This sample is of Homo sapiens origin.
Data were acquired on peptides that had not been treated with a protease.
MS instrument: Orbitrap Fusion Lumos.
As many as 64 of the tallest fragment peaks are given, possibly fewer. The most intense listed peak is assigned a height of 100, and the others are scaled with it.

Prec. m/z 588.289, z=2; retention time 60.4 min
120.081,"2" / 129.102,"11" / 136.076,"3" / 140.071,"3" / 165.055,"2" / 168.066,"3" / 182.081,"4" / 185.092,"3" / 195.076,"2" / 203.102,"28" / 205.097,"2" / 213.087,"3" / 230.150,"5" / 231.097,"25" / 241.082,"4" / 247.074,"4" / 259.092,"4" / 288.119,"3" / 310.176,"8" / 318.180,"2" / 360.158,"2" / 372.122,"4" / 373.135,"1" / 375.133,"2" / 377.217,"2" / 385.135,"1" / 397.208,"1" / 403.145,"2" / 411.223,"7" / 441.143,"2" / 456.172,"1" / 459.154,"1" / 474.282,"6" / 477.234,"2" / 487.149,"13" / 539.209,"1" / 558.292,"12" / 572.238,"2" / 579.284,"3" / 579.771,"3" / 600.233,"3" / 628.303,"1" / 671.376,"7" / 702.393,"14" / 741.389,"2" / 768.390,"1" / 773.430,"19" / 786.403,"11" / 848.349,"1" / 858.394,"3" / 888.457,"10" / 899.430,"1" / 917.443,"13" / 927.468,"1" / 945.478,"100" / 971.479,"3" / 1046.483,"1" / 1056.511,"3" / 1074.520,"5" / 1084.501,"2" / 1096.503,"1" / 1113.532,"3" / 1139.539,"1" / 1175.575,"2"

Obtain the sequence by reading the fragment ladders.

Charge 2+ and m/z 588.289 put the neutral mass of the precursor at 1174.563 Da.

y ladder, read from the C-terminal end, beginning with water plus a proton (19.018):
y1 205.097: +186.079 = W
y2 318.180: +113.083 = L/I
y3 474.282: +156.102 = R
y5 702.393: +228.111 = a gap that could be D + L/I, or E + V, or M + P
y6 773.430: +71.037 = A
y7 888.457: +115.027 = D
y8 945.478: +57.021 = G
y9 1074.520: +129.042 = E
From: last y ion; to: whole peptide (MH+); difference: 101.05 = T

The b series goes from the N-terminus, and its starting value is a proton (1.007):
b2 231.097: +230.090 = a gap that could be E + T, or M + V
b3 288.119: +57.022 = G
b4 403.145: +115.026 = D
b? 858.394: +455.249 = residues not identified by this step
b? 971.479: +113.085 = L/I
Whole peptide (MH+, less water) minus the last b ion: 186.08 = W

Putting the steps together: TEGDA(228.111 Da)RLW. This is not a full sequence. Leu and Ile weigh the same, so both are written L.

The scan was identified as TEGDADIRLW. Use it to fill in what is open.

Gap 228.111 -> DI (228.111)
Its calculated mass is 1174.562 Da, and the precursor gives 1174.563.

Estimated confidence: confident
Labelled peaks:
mz,ion
945.478,y8
203.102,a2
231.097,b2
773.430,y6
702.393,y5
888.457,y7
474.282,y3
1074.520,y9
213.087,b2-H2O
858.394,b8
288.119,b3
579.284,p-H2O 2+
971.479,b9
1056.511,y9-H2O
579.771,p-NH3 2+
403.145,b4
205.097,y1
1175.575,p
477.234,b9-H2O 2+
318.180,y2
456.172,b5-H2O
373.135,internal EGDA
927.468,y8-H2O
385.135,b4-H2O
Likely interfering peptide: EEMDLFTKY/2 at m/z 588.27, with y1 182.081, b2 259.092, y2 310.176, y3 411.223, y4 558.292, y5 671.376, y6 786.403, y7 917.443, y8 1046.483